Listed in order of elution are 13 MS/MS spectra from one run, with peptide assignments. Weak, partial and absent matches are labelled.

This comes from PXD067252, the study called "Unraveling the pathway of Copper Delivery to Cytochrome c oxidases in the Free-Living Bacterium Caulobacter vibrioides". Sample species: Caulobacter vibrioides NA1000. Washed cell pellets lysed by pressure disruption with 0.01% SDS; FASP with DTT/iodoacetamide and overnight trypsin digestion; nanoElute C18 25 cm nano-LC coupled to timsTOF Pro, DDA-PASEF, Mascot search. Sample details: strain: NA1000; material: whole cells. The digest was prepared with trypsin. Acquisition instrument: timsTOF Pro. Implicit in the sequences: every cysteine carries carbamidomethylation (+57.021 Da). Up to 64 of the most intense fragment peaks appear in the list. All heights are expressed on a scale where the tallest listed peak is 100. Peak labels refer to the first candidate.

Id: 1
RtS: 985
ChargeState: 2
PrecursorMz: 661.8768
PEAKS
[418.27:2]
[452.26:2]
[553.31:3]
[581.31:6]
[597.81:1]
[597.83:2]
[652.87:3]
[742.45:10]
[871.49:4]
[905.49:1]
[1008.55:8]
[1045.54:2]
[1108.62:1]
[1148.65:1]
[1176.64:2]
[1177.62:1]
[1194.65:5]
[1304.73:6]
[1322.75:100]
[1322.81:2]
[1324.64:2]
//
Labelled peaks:
y4: 418.27
b4: 452.26
a5: 553.31
b5: 581.31
y11^2+: 597.83
precursor-H2O^2+: 652.87
y7: 742.45
y8: 871.49
b8: 905.49
y9: 1008.55
b10-H2O: 1045.54
a11: 1148.65
b11: 1176.64
y11-NH3: 1177.62
y11: 1194.65
precursor: 1322.75
Candidate: KSVHEPVQTGLK 99%
Theoretical neutral mass: 1321.7354 Da; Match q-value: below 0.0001; Organism: Caulobacter vibrioides

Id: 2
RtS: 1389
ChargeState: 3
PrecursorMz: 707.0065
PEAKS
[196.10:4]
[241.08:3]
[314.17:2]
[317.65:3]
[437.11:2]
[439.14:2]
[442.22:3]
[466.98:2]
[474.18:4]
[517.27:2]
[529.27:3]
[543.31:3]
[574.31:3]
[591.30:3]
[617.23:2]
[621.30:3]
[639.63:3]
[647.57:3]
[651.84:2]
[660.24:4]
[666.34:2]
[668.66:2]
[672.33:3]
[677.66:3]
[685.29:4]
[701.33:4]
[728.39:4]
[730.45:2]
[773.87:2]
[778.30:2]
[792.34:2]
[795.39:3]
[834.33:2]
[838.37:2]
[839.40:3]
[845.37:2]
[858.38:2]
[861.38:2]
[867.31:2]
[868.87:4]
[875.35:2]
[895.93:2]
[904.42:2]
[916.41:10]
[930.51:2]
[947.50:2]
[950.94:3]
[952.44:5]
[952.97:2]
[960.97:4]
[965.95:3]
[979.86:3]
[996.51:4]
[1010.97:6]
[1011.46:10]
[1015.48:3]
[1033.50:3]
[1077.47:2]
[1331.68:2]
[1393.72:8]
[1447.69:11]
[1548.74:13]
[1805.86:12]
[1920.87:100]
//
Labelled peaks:
b3: 314.17
y10^2+: 517.27
b6: 672.33
precursor-NH3^3+: 701.33
y16^2+: 839.40
b8: 858.38
b18^2+: 950.94
y18-NH3^2+: 952.44
b19^2+: 1015.48
y10: 1033.50
y14: 1447.69
y15: 1548.74
y17: 1805.86
y18: 1920.87
Candidate: VVDQETGEDLSKKEAAAEEA 90%
Theoretical neutral mass: 2117.9964 Da; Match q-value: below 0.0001; Organism: Caulobacter vibrioides

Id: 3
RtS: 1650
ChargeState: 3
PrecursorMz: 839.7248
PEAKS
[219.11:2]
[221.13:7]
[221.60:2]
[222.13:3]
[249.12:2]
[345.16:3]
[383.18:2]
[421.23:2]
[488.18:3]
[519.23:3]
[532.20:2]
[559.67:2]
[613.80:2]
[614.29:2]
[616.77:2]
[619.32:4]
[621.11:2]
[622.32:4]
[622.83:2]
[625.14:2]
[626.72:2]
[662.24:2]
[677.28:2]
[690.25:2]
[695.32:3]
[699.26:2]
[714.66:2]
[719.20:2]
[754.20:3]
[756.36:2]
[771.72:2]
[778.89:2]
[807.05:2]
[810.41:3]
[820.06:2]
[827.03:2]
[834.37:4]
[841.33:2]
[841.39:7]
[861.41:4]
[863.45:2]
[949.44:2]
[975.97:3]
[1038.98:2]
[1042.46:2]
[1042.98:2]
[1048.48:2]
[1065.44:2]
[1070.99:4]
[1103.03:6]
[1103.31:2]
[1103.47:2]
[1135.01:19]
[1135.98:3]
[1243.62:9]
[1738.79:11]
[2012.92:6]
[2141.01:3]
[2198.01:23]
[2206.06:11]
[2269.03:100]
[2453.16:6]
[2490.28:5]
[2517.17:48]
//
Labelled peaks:
internal FA: 219.11
a2: 221.13
b2: 249.12
y10-NH3^2+: 613.80
y5: 619.32
y10^2+: 622.32
y13^2+: 810.41
y15^2+: 949.44
y18^2+: 1070.99
y20-CH4SO^2+: 1103.03
y20^2+: 1135.01
y10: 1243.62
y16: 2012.92
y18: 2141.01
y19: 2198.01
y20: 2269.03
Candidate: TFAGGADDYM[Oxidation]TKPFHKDEMIAR 90%
Theoretical neutral mass: 2516.1464 Da; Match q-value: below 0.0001; Organism: Caulobacter vibrioides

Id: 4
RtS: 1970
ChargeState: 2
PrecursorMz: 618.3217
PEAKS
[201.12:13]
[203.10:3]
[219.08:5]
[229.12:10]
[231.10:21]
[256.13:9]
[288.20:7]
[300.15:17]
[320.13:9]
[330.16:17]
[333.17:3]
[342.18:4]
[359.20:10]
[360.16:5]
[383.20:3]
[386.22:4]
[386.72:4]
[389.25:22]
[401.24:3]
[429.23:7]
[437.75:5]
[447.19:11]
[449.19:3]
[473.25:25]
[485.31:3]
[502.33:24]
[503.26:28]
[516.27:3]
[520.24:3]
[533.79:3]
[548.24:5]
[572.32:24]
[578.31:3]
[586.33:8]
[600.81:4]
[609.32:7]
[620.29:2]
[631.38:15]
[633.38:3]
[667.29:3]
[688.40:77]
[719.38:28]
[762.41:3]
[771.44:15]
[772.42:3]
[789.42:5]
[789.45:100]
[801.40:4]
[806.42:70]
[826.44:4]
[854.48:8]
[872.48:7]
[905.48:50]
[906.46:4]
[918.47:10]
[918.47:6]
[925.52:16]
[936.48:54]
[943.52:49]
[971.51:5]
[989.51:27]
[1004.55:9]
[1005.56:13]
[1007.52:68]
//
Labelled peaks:
internal AM[Oxidation]: 219.08
b2: 229.12
y2: 288.20
b3: 300.15
internal AM[Oxidation]T: 320.13
y7-H2O^2+: 386.22
y3: 389.25
b4: 447.19
y4-NH3: 485.31
y4: 502.33
a5: 520.24
b5: 548.24
precursor-H2O^2+: 609.32
y5: 631.38
y6: 688.40
y7-H2O: 771.44
y7-NH3: 772.42
y7: 789.45
y8-H2O: 918.47
y8: 936.48
y9-CH4SO: 943.52
y9-H2O: 989.51
y9: 1007.52
Candidate: DIAM[Oxidation]TGEITLR 99%
Theoretical neutral mass: 1234.6227 Da; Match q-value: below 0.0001; Organism: Caulobacter vibrioides

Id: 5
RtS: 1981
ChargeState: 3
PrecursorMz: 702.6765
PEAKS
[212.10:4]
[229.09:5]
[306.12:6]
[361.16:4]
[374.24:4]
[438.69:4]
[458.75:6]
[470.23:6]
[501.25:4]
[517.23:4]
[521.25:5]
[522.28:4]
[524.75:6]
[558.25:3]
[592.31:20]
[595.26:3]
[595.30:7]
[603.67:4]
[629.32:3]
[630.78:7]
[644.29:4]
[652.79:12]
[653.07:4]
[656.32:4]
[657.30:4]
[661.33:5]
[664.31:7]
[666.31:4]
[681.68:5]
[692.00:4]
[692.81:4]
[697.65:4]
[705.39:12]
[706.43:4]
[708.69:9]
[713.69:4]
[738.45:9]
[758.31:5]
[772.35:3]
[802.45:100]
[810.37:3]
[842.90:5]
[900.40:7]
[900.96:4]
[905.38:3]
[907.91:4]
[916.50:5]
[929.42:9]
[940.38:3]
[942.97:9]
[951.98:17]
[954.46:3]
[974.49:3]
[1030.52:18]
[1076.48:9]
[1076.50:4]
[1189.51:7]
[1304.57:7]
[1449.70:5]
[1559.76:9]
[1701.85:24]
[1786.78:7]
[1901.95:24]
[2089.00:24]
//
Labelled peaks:
internal NP: 212.10
internal GGN: 229.09
b3: 306.12
y4: 374.24
y9^2+: 458.75
b12-H2O^2+: 558.25
y6: 592.31
b14^2+: 652.79
b7-H2O: 666.31
b15-NH3^2+: 692.81
y7: 705.39
y8-CH4SO: 738.45
y8: 802.45
b9-H2O: 810.37
y18-NH3^2+: 842.90
y19^2+: 900.96
y9: 916.50
b10: 929.42
y20-NH3^2+: 942.97
y11: 1030.52
b11: 1076.48
b14: 1304.57
y16: 1559.76
y18: 1701.85
b19-NH3: 1786.78
y20: 1901.95
Candidate: GM[Oxidation]TVAAHGSTFGGNPLAM[Oxidation]AVGK 99%
Theoretical neutral mass: 2105.0034 Da; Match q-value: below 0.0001; Organism: Caulobacter vibrioides

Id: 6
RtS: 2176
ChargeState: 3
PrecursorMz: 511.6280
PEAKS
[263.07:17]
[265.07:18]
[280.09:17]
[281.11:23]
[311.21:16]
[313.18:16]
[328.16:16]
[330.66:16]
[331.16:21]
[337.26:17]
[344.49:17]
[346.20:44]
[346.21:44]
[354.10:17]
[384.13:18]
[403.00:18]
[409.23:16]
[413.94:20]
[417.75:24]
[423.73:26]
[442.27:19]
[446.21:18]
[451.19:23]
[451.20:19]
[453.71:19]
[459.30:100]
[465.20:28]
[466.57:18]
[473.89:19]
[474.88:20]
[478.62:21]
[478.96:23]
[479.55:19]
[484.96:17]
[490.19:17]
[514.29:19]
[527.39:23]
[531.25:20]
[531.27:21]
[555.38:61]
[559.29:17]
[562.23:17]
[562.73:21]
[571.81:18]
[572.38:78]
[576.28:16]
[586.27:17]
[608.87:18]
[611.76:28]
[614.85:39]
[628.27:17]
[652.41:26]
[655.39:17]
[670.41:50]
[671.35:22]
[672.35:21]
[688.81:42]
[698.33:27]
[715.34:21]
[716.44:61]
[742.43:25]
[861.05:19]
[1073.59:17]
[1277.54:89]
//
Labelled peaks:
b3-H2O: 337.26
y4: 346.21
b7^2+: 409.23
y9-NH3^2+: 423.73
y5-NH3: 442.27
y5: 459.30
a5: 527.39
b5: 555.38
y6: 572.38
b6-H2O: 652.41
b6: 670.41
y8: 716.44
Candidate: KLLSLDM[Oxidation]GSLIAGAK 90%
Theoretical neutral mass: 1531.8644 Da; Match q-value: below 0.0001; Organism: Caulobacter vibrioides

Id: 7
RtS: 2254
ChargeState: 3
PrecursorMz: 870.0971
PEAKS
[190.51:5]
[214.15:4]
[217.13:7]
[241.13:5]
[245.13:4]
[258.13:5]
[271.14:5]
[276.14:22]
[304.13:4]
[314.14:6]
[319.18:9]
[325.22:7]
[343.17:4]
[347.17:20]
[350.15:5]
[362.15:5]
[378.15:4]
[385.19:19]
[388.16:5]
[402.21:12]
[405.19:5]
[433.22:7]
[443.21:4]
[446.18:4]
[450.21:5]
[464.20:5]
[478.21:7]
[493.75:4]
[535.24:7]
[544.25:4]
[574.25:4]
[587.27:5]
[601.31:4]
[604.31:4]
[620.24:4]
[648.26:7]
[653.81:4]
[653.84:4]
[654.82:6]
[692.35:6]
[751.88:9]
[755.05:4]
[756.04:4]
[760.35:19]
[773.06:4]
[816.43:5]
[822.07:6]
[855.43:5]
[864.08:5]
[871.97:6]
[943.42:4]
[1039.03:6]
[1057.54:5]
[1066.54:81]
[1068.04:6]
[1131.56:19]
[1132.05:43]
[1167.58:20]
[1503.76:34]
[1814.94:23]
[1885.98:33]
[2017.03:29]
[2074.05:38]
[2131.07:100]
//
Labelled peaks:
b3: 276.14
a4: 319.18
b4: 347.17
b5: 478.21
b6: 535.24
b7-H2O: 574.25
y6-NH3: 604.31
y15^2+: 751.88
precursor-H2O^3+: 864.08
y23^2+: 1131.56
y23^2+ isotope: 1132.05
y18: 1814.94
y19: 1885.98
y20: 2017.03
y21: 2074.05
y22: 2131.07
Candidate: GAFAMGGMAAQIPVKGDEAANNAAFAK 90%
Theoretical neutral mass: 2607.2574 Da; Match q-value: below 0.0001; Organism: Caulobacter vibrioides

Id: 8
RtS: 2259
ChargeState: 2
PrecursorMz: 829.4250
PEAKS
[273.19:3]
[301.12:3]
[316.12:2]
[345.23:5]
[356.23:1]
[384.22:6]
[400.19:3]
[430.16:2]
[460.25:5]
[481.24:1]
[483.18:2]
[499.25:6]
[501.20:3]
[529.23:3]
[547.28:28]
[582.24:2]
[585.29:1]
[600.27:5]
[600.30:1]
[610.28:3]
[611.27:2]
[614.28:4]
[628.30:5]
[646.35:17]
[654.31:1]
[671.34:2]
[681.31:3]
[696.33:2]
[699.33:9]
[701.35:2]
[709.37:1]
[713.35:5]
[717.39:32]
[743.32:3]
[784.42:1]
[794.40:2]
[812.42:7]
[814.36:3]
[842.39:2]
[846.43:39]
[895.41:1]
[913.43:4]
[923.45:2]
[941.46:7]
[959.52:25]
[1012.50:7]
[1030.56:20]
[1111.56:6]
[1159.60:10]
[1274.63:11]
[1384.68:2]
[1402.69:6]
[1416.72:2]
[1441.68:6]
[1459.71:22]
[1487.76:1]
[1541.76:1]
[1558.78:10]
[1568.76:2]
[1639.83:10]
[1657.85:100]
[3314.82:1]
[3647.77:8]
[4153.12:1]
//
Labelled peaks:
internal GQD: 301.12
internal DEA: 316.12
y3: 345.23
a4: 356.23
b4: 384.22
internal VGQD: 400.19
internal GQDE: 430.16
y4: 460.25
b5-H2O: 481.24
b5: 499.25
y5: 547.28
a6: 600.30
b6-NH3: 611.27
b6: 628.30
y6: 646.35
a7: 671.34
b7: 699.33
y7: 717.39
a8: 784.42
b8: 812.42
y8: 846.43
b9-H2O: 923.45
b9: 941.46
y9: 959.52
b10: 1012.50
y10: 1030.56
b11: 1111.56
y11: 1159.60
y12: 1274.63
y13: 1402.69
y14-H2O: 1441.68
y14: 1459.71
y15-NH3: 1541.76
y15: 1558.78
precursor: 1657.85
Candidate: VVGQDEALEAVSDAVR 99%
Theoretical neutral mass: 1656.8319 Da; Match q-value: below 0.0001; Organism: Caulobacter vibrioides

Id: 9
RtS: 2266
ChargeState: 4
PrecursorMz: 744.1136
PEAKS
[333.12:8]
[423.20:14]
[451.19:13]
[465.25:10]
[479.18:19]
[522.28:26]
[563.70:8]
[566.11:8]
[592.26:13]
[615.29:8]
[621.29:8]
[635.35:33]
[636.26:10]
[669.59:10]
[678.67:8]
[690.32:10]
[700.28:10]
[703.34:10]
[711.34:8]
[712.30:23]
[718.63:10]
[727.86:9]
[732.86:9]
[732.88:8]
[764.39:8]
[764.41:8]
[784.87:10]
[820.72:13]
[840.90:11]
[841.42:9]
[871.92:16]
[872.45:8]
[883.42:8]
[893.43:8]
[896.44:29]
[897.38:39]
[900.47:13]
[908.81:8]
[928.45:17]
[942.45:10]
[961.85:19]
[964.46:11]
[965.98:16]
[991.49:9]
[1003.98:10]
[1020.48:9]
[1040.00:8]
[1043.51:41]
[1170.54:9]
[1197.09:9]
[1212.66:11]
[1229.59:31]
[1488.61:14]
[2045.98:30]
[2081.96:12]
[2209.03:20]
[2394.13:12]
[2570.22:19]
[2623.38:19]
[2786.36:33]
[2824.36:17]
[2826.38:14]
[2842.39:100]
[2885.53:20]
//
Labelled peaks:
internal TCA: 333.12
y3: 423.20
y4: 522.28
y5: 635.35
y6: 764.41
y15^2+: 871.92
y7: 893.43
y17^2+: 965.98
b9: 1043.51
y18: 2045.98
y25-H2O: 2824.36
y25: 2842.39
Candidate: MGVTKPQWDSTCAVHPTLAEELVTM[Oxidation]R 90%
Theoretical neutral mass: 2972.4194 Da; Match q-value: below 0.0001; Organism: Caulobacter vibrioides

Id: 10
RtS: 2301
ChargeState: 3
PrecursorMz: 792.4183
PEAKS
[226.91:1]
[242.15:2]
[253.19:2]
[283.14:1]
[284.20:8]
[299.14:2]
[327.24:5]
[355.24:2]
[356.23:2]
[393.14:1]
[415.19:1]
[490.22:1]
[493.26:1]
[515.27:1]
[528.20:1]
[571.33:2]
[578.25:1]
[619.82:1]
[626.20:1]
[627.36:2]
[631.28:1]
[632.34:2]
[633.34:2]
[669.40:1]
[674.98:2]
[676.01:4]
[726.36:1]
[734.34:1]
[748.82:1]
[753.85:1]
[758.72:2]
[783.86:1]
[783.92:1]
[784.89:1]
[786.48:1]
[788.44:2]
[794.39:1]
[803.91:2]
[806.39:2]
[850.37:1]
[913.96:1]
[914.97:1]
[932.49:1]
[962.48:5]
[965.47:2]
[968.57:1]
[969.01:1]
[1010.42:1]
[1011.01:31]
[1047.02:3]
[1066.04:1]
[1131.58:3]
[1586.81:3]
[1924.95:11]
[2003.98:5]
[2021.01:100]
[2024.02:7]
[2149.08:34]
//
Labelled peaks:
internal IGA: 242.15
b3: 284.20
a4: 327.24
b4: 355.24
y5-NH3: 627.36
y15^2+: 803.91
y17^2+: 913.96
y18^2+: 962.48
y9-H2O: 968.57
y19^2+: 1011.01
y21-H2O^2+: 1066.04
y22^2+: 1131.58
y19-NH3: 2003.98
y19: 2021.01
y21: 2149.08
Candidate: LIGAPPGYVGYDEGGALTEAIRR 90%
Theoretical neutral mass: 2374.2281 Da; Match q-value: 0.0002; Organism: Caulobacter vibrioides

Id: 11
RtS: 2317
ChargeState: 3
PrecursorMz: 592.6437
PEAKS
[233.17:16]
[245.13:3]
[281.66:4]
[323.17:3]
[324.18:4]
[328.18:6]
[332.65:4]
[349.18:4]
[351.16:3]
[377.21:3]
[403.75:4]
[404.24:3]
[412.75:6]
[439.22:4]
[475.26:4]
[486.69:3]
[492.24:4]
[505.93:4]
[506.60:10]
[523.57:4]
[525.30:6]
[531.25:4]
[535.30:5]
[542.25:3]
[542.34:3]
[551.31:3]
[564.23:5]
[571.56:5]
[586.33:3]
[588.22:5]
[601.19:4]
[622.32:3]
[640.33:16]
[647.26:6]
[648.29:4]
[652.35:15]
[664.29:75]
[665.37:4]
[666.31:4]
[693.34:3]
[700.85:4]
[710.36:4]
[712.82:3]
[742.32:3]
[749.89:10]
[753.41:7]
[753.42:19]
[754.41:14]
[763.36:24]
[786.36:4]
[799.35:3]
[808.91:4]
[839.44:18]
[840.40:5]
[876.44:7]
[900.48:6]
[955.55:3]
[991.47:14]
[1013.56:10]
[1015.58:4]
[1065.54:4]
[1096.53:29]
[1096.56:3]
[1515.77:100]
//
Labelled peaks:
a2: 233.17
y2-NH3: 245.13
internal DLV: 328.18
y6^2+: 332.65
y3: 349.18
y14^3+: 505.93
y5-H2O: 531.25
internal PDKAID: 640.33
y6-NH3: 647.26
y12^2+: 652.35
y6: 664.29
y13-H2O^2+: 700.85
y7: 763.36
y8: 876.44
b8: 900.48
y9: 991.47
b9: 1013.56
y14: 1515.77
Candidate: FLPDKAIDLVDEASSR 90%
Theoretical neutral mass: 1774.9101 Da; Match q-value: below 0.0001; Organism: Caulobacter vibrioides

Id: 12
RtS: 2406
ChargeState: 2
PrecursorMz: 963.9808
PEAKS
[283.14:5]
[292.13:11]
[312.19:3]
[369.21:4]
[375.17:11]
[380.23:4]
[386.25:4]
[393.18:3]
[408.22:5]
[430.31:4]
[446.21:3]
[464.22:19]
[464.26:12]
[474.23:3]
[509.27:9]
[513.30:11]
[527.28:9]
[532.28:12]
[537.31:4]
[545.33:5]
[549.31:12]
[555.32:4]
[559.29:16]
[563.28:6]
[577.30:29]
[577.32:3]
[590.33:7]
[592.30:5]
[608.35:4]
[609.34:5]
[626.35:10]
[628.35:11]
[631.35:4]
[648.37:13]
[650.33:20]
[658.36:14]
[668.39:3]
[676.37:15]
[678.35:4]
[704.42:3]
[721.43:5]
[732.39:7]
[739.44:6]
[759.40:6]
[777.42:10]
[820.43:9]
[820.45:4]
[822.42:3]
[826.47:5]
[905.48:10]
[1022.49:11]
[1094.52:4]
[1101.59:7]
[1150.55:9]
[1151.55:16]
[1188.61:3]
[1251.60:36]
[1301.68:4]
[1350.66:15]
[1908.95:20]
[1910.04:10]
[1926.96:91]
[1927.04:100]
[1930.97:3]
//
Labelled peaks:
b3: 292.13
b4-H2O: 375.17
b4: 393.18
b5-H2O: 446.21
b5: 464.22
y4: 464.26
a6: 549.31
b6-H2O: 559.29
b6: 577.30
a7: 648.37
y6: 650.33
b7-H2O: 658.36
b7: 676.37
y15^2+: 732.39
b8-H2O: 759.40
b8: 777.42
y8: 820.43
b10: 905.48
y10: 1022.49
y12: 1150.55
y13: 1251.60
y14: 1350.66
precursor: 1926.96
Candidate: YGATALVTGASDGIGEAFAR 99%
Theoretical neutral mass: 1925.9483 Da; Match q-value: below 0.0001; Organism: Caulobacter vibrioides
Apparently also in the isolation window: APASVTVISGQEIEDGLIK (2+, m/z 964.02): b6 527.28, y5 545.33, b7 626.35, b8 739.44, b9 826.47, y10 1101.59, y11 1188.61

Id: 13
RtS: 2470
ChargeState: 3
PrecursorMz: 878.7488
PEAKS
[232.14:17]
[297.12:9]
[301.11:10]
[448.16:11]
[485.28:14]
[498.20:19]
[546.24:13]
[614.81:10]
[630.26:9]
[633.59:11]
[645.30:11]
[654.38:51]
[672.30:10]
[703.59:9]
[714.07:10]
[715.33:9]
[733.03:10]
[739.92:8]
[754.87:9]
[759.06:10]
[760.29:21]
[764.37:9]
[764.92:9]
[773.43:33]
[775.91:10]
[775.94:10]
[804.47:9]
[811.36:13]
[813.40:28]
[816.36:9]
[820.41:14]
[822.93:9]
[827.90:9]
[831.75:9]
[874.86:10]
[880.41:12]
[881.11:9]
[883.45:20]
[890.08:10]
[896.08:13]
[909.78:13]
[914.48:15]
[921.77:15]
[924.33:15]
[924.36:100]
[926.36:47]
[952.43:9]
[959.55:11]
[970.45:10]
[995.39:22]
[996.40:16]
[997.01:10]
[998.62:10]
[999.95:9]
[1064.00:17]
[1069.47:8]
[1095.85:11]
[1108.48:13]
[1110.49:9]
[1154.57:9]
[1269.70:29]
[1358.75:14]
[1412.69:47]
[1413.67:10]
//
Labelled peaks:
y9^2+: 498.20
y10-NH3^2+: 546.24
b6: 654.38
y8: 924.36
y9: 995.39
y10: 1108.48
b14: 1413.67
Candidate: LIEQGLMQADAGADILAPSDMM[Oxidation]DGR 30%; LIEQGLMQADAGADILAPSDM[Oxidation]MDGR 30%
Localization is not certain.